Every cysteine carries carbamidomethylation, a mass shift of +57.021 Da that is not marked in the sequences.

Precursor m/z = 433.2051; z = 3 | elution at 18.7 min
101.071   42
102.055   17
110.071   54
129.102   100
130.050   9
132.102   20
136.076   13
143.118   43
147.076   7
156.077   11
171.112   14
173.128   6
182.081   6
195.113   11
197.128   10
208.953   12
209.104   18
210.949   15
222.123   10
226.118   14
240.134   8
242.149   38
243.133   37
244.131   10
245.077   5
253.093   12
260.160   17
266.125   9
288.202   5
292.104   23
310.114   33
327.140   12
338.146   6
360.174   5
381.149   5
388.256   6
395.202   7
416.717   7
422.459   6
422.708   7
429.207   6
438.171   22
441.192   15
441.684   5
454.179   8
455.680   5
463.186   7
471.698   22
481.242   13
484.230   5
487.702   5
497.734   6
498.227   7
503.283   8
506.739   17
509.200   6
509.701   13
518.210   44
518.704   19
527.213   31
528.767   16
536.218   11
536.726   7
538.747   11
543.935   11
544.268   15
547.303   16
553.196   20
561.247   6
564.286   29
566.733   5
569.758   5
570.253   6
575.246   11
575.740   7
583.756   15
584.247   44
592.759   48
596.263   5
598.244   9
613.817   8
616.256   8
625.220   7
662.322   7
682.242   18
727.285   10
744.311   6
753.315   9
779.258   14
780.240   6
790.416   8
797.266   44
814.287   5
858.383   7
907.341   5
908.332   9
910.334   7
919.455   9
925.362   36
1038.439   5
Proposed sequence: GDHQDEDKQLI [fair]; IGDHQDEDKQL [speculative]
Precursor neutral mass: 1296.593 Da
Identified fragments for the leading candidate:
132.10	y_1
310.11	b_3
438.17	b_4
553.20	b_5
682.24	b_6
797.27	b_7
925.36	b_8
463.19	b_8^2
527.21	b_9^2
583.76	b_10^2
292.10	b_3-H2O
779.26	b_7-H2O
780.24	b_7-NH3
908.33	b_8-NH3
454.18	b_8-H2O^2
518.21	b_9-H2O^2
518.70	b_9-NH3^2
575.25	b_10-NH3^2
381.15	int. DHQ
101.07	immonium Q
102.06	immonium E
110.07	immonium H

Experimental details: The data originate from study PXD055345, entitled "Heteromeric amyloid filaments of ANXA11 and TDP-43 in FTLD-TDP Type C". The analysed material came from Homo sapiens. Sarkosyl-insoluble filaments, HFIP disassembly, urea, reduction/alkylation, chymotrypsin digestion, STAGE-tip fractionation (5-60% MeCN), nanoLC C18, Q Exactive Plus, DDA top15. Recorded for this sample: material: prefrontal cortex, sarkosyl-insoluble filament extract; clinical group: FTLD-TDP type C; extract: sarkosyl-insoluble, chymotrypsin digest; fraction: 1. Proteins were digested with chymotrypsin. Setup: Q Exactive Plus, HCD.